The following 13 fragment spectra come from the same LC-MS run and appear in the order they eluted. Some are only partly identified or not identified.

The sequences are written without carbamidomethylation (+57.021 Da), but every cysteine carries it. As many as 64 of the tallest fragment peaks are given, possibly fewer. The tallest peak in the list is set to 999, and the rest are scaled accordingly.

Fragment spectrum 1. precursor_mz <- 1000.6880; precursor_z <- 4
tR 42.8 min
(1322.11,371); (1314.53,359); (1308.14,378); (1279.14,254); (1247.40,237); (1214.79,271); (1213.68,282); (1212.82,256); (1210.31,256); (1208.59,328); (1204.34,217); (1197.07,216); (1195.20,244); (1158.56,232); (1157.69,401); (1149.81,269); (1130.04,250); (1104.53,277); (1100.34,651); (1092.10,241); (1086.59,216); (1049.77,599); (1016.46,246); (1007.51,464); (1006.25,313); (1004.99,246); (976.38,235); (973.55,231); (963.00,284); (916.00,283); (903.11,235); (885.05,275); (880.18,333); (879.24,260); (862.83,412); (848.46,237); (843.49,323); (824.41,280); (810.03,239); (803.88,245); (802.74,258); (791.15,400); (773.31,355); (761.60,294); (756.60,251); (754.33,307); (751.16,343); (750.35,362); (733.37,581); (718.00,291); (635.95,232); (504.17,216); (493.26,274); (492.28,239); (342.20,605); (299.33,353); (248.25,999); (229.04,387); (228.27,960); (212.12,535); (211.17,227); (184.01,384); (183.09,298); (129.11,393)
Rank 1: LNNPNSNNSSSNNSNQDTSSSKQDGTANDKEGSNEDTK - 90%
Fragment matches:
  129.11 y1-18
  211.17 b2-17
  228.27 b2
  248.25 y2
  342.20 b3
  492.28 y4
  733.37 y14^2 or y7-17
  750.35 y7
  754.33 b7
  791.15 y15^2
  1006.25 y19^2
  1007.51 y9
  1049.77 y20^2
  1100.34 y21^2
  1104.53 y10-18
  1157.69 y22^2
  1322.11 y25^2

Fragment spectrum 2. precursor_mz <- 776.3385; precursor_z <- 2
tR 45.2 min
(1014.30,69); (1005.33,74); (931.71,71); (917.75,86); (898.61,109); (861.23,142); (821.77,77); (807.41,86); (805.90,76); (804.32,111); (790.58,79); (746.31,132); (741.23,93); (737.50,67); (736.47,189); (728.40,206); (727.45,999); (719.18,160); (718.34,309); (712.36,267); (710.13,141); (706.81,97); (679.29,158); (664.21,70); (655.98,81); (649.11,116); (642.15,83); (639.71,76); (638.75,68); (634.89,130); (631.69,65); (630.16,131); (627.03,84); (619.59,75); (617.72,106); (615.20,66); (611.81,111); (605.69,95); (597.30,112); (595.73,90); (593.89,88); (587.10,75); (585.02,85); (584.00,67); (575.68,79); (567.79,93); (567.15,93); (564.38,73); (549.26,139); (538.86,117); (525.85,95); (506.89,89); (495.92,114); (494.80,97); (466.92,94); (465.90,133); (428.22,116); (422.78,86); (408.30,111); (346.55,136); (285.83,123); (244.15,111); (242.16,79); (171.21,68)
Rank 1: SSQTSNNSFTS[Phospho]RR - 40%; or RSS[Phospho]QTSNNSFTSR - 10%; or SSQTSNNSFT[Phospho]SRR - 10%; or SSQTSNNS[Phospho]FTSRR - 5%
Fragment matches, assuming the first:
  587.10 b6-18
  727.45 precursor-98^2
  746.31 y5

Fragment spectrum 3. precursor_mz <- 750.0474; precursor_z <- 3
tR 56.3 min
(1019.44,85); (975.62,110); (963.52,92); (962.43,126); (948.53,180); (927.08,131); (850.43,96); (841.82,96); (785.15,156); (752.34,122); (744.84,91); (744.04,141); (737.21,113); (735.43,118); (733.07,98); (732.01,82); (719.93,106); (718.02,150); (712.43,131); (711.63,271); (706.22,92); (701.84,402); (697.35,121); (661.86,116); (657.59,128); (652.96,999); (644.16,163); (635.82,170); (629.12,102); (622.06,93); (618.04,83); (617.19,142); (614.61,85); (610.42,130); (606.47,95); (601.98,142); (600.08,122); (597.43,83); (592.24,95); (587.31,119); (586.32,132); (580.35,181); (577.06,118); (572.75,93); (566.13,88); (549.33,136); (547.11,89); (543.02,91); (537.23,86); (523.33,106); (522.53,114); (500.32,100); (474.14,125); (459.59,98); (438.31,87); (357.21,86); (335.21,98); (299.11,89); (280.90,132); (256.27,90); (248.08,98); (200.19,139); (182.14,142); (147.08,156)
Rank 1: QAVLHTQRS[Phospho]GQPTQVTTSTK - 45%; or QAVLHT[Phospho]QRSGQPTQVTTSTK - 35%; or QAVLHTQRSGQPTQVTT[Phospho]STK - 5%
Fragment matches, assuming the first:
  147.08 y1
  182.14 b2-18
  200.19 b2
  248.08 y2
  299.11 b3
  335.21 y3
  537.23 y5
  549.33 b5
  850.43 y15^2
  962.43 y9
  963.52 y9 iso1
  975.62 y17^2

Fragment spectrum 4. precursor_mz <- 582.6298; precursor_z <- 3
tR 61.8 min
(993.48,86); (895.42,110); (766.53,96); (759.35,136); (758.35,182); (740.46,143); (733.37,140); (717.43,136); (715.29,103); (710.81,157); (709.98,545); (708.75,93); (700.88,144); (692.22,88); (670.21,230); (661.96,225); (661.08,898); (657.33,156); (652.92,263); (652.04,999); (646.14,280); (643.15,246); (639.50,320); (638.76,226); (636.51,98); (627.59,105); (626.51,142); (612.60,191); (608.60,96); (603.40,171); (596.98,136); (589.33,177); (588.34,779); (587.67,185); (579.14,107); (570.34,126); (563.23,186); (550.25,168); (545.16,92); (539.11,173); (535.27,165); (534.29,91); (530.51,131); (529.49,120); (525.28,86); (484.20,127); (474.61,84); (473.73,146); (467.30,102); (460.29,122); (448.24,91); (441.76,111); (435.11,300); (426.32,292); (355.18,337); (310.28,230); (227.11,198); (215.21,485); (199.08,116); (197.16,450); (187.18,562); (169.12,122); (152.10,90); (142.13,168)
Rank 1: LTIPEQAHTS[Phospho]PTSRK - 95%
Fragment matches:
  187.18 a2
  197.16 b2-18
  215.21 b2
  310.28 b3-18
  550.25 precursor-98^3
  570.34 y5-18
  588.34 y5
  589.33 y5 iso1
  596.98 y10^2
  657.33 y6-98
  661.08 y12-98^2 or y11^2
  709.98 y12^2
  766.53 y13^2
  993.48 y8

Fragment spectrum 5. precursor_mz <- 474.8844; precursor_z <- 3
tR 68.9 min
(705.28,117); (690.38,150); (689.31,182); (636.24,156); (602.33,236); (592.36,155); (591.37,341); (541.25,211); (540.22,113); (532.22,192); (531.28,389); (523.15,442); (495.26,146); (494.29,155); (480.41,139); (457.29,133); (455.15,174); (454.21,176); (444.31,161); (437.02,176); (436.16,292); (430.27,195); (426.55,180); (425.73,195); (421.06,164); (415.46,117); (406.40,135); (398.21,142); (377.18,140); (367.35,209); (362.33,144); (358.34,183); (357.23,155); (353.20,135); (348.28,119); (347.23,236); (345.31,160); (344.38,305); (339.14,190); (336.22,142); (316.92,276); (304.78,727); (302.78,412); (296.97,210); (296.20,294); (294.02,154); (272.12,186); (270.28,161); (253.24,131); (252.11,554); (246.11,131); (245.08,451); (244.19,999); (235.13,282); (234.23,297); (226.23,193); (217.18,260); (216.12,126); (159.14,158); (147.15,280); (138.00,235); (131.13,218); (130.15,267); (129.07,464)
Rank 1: NHSDS[Phospho]ISASSLPK - 45%; or NHSDSIS[Phospho]ASSLPK - 40%; or NHS[Phospho]DSISASSLPK - 10%
Fragment matches, assuming the first:
  129.07 y1-18
  147.15 y1
  244.19 y2
  252.11 b2
  339.14 b3
  357.23 y3
  362.33 b7-98^2
  436.16 b4-18 or y9-98^2
  444.31 y4
  454.21 b4
  523.15 b5-98
  531.28 y5
  541.25 b11-98^2
  602.33 y6
  636.24 b6-98
  689.31 y7

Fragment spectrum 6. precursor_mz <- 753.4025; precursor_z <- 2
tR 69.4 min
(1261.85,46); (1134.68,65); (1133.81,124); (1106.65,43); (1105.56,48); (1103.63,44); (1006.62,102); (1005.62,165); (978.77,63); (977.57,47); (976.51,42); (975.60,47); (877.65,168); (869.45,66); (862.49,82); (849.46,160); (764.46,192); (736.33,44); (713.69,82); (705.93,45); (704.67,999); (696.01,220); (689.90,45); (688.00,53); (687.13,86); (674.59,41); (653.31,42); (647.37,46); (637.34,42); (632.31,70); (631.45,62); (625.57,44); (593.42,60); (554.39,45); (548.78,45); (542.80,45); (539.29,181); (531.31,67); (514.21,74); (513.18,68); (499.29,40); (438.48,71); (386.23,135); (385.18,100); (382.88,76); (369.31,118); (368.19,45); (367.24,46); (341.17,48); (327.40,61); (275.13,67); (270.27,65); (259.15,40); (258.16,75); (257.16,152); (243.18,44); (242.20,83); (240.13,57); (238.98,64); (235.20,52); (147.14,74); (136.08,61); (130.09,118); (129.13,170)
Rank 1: RIVST[Phospho]PQIQQQK - 60%; or RIVS[Phospho]TPQIQQQK - 35%
Fragment matches, assuming the first:
  129.13 a1 or y1-18
  147.14 y1
  242.20 a2
  257.16 y2-18
  270.27 b2
  275.13 y2
  341.17 a3
  369.31 b3
  382.88 b7-98^2
  385.18 y3-18
  386.23 y3-17
  438.48 b4-18
  514.21 y4-17
  531.31 y4
  539.29 b5-98
  631.45 b11-98^2
  637.34 b5
  704.67 precursor-98^2
  764.46 b7-98
  862.49 b7
  869.45 y7
  877.65 b8-98
  975.60 b8
  1005.62 b9-98
  1006.62 b9-98 iso1
  1103.63 b9
  1133.81 b10-98
  1134.68 b10-98 iso1
  1261.85 b11-98

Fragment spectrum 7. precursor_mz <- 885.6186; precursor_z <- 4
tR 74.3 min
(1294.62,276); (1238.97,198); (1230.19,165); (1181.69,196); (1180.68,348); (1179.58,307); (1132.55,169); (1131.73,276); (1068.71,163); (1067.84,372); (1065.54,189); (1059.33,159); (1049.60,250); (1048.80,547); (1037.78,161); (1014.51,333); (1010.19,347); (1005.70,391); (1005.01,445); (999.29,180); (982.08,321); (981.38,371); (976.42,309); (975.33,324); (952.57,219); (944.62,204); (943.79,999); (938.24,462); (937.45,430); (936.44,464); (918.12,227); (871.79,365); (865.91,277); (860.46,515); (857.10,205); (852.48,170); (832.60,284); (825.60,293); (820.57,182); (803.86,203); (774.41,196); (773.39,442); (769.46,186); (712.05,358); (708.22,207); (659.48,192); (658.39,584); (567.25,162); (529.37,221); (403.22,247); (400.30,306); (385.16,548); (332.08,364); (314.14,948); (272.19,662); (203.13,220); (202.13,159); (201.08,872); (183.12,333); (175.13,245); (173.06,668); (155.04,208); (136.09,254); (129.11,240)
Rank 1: EAMAIS[Phospho]EHNVKDDSDLS[Phospho]DKDNEYDEEKPR - 75%; or EAMAISEHNVKDDS[Phospho]DLS[Phospho]DKDNEYDEEKPR - 15%; or EAMAIS[Phospho]EHNVKDDS[Phospho]DLSDKDNEYDEEKPR - 5%
Fragment matches, assuming the first:
  136.09 imm Y
  173.06 a2
  175.13 y1
  183.12 b2-18
  201.08 b2
  272.19 y2
  314.14 b3-18
  332.08 b3
  385.16 b4-18
  400.30 y3
  403.22 b4
  529.37 y4
  658.39 y5
  659.48 y5 iso1
  712.05 b13-98^2 or y11^2
  769.46 y12^2
  773.39 y6
  774.41 y6 iso1
  803.86 y13-98^2
  918.12 y15-98^2 or b16^2
  936.44 y7
  1010.19 y16^2 or b18-98^2
  1065.54 y8
  1067.84 y17^2
  1179.58 y9
  1230.19 y20-18^2
  1238.97 y20^2
  1294.62 y10

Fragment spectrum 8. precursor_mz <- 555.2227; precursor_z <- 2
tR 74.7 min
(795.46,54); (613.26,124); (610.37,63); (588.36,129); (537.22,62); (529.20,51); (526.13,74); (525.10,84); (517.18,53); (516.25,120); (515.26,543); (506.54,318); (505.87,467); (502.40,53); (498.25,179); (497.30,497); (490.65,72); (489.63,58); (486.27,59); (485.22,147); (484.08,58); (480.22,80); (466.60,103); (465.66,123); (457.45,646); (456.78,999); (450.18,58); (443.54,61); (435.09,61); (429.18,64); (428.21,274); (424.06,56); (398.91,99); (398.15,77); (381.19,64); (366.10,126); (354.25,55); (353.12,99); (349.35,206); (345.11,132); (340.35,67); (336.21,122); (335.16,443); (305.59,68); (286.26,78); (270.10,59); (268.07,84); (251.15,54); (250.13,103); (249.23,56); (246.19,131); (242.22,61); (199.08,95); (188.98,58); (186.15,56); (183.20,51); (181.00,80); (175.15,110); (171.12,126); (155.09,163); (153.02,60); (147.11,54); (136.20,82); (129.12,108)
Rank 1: ESS[Phospho]IST[Phospho]VAR - 75%; or ES[Phospho]SIST[Phospho]VAR - 15%
Fragment matches, assuming the first:
  175.15 y1
  199.08 b2-18
  246.19 y2
  286.26 b3-98
  345.11 y3
  366.10 b3-18
  428.21 y4-98
  429.18 y4-98 iso1
  486.27 b5-98
  497.30 b4
  498.25 b4 iso1
  505.87 precursor-98^2
  515.26 y5-98
  516.25 y5-98 iso1
  613.26 y5
  795.46 y7-98

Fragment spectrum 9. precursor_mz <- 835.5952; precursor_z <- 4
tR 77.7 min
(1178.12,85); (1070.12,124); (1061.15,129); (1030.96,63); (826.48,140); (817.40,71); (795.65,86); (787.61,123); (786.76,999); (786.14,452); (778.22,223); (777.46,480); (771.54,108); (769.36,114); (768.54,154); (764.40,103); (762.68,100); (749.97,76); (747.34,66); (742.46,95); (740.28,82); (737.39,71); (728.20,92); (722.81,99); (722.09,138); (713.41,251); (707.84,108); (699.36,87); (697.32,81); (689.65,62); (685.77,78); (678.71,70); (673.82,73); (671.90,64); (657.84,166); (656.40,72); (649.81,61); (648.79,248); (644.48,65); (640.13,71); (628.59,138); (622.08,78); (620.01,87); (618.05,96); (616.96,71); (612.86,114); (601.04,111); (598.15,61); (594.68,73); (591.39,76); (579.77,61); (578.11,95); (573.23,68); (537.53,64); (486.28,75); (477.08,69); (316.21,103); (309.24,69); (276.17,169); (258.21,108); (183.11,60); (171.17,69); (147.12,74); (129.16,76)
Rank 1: HFMDSQAST[Phospho]PGSVELQHNSSSGSDDT[Phospho]SSRK - 10%; or HFMDSQAST[Phospho]PGSVELQHNSSSGS[Phospho]DDTSSRK - 5%; or HFMDSQAST[Phospho]PGSVELQHNSSSGSDDTSS[Phospho]RK - 5%; or HFMDSQAST[Phospho]PGSVELQHNSSSGSDDTS[Phospho]SRK - 5%
Fragment matches, assuming the first:
  129.16 y1-18
  147.12 y1
  477.08 y4
  618.05 b5
  713.41 b13^2
  728.20 b6-18
  777.46 b14^2
  817.40 b7

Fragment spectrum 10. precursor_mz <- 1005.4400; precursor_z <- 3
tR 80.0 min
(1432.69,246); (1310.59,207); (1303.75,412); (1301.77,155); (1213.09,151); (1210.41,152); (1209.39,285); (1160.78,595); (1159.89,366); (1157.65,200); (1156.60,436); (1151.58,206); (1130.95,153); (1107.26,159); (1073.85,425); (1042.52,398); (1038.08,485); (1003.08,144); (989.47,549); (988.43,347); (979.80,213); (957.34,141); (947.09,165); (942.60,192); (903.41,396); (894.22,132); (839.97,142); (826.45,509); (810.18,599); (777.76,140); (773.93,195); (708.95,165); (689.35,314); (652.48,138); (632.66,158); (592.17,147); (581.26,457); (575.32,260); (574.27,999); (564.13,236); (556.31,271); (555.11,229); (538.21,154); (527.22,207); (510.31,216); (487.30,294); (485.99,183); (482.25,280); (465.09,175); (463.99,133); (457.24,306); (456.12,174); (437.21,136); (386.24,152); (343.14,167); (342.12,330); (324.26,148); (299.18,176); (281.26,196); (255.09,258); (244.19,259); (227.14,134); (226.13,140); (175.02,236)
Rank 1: TS[Phospho]QSNVGDAVGNADSVEFNSEHDSPSKR - 50%; or TSQS[Phospho]NVGDAVGNADSVEFNSEHDSPSKR - 35%; or T[Phospho]SQSNVGDAVGNADSVEFNSEHDSPSKR - 10%
Fragment matches, assuming the first:
  175.02 y1
  244.19 y4^2
  299.18 b3-98
  386.24 b4-98 or b8-98^2
  487.30 y4
  556.31 y5-18
  574.27 y5
  575.32 y5 iso1
  652.48 y11^2
  689.35 y6
  810.18 y14^2
  826.45 y7
  903.41 y16^2
  988.43 y18^2
  1038.08 y19^2
  1042.52 y9
  1073.85 y20^2
  1130.95 y21^2
  1156.60 y10
  1157.65 y10 iso1
  1159.89 y22^2
  1209.39 y23^2
  1303.75 y11
  1432.69 y12

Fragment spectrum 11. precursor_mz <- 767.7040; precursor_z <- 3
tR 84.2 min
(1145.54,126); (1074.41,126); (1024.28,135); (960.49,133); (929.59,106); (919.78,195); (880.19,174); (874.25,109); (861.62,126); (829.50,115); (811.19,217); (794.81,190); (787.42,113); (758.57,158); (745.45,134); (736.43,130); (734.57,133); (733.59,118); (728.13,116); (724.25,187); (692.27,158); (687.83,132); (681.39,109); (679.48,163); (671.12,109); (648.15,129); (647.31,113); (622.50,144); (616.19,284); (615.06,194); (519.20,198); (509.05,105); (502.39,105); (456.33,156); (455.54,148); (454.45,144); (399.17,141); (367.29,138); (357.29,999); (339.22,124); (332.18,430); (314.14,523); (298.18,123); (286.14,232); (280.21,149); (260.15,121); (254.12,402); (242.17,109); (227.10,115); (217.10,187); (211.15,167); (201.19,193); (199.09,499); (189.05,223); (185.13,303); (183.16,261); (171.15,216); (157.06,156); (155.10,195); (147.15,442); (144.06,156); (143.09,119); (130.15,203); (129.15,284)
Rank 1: SPS[Phospho]IDTSSSESNSLHHVVPIK - 50%; or S[Phospho]PSIDTSSSESNSLHHVVPIK - 15%; or SPSIDTSSSESNS[Phospho]LHHVVPIK - 5%; or SPSIDTSS[Phospho]SESNSLHHVVPIK - 5%
Fragment matches, assuming the first:
  129.15 y1-18
  147.15 y1
  157.06 a2
  185.13 b2
  254.12 b3-98
  260.15 y2
  339.22 y3-18
  357.29 y3
  367.29 b4-98
  456.33 y4
  616.19 y11^2 or b17^3
  681.39 b6 or b19^3
  687.83 b14-98^2
  724.25 y13^2
  811.19 y15^2
  829.50 y7
  861.62 y16^2
  874.25 b16^2 or b17-98^2

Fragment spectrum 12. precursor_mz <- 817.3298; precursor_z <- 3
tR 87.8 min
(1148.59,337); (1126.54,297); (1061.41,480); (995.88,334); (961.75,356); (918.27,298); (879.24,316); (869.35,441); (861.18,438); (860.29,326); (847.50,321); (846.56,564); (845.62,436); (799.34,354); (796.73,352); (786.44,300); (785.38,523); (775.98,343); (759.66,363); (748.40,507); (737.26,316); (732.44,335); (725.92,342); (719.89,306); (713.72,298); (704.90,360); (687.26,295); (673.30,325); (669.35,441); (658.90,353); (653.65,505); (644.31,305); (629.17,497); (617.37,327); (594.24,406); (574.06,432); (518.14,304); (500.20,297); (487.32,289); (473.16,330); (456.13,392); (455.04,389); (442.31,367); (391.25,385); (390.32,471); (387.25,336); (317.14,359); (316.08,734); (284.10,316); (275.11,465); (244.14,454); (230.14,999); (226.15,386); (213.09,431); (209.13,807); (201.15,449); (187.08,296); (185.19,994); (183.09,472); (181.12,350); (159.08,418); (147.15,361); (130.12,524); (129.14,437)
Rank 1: DNVGNS[Phospho]SDTEDM[Oxidation]DEIDVQDKK - 40%; or DNVGNSS[Phospho]DTEDM[Oxidation]DEIDVQDKK - 40%; or DNVGNSSDT[Phospho]EDM[Oxidation]DEIDVQDKK - 15%
Fragment matches, assuming the first:
  129.14 y1-18
  147.15 y1
  230.14 b2
  390.32 y3
  500.20 b5
  617.37 y5
  732.44 y6
  845.62 y7
  869.35 b8
  918.27 b17-98^2
  1061.41 y18^2

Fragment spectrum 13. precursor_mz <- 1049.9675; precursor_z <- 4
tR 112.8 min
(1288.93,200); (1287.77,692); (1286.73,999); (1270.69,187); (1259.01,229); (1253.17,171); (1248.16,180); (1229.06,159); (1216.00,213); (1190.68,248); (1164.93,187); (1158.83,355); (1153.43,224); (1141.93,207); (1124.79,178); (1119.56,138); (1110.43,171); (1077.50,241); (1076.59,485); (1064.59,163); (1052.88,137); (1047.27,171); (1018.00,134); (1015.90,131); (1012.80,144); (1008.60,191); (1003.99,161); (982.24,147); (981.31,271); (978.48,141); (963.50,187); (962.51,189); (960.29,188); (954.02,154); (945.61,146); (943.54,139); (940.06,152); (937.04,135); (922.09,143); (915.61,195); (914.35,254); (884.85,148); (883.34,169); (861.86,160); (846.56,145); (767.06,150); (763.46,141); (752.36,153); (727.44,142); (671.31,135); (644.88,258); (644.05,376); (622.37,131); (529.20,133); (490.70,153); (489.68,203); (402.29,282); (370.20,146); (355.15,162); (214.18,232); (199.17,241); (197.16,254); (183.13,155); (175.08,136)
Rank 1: QLGPPFEHASNNDNAGDT[Phospho]EAES[Phospho]LQEVPLNTETNDVRK - 40%; or QLGPPFEHAS[Phospho]NNDNAGDTEAES[Phospho]LQEVPLNTETNDVRK - 35%; or QLGPPFEHAS[Phospho]NNDNAGDT[Phospho]EAESLQEVPLNTETNDVRK - 15%
Fragment matches, assuming the first:
  214.18 a2
  402.29 y3
  622.37 b6-18
  644.05 y11^2
  962.51 y8
  1064.59 b10
  1076.59 y9
  1077.50 y9 iso1
  1229.06 b23-98^2
  1286.73 y11
  1287.77 y11 iso1

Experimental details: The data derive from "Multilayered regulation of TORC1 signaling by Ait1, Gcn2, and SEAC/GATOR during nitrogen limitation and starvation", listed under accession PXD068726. Sample organism: Saccharomyces cerevisiae. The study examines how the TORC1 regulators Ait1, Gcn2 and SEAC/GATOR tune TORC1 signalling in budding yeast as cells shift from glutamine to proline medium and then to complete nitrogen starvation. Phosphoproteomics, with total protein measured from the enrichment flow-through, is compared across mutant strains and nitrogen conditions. Proteins were proteolysed with trypsin. Acquired on Orbitrap Fusion Lumos. Low-resolution MS/MS; allow 0.5 m/z on fragment masses.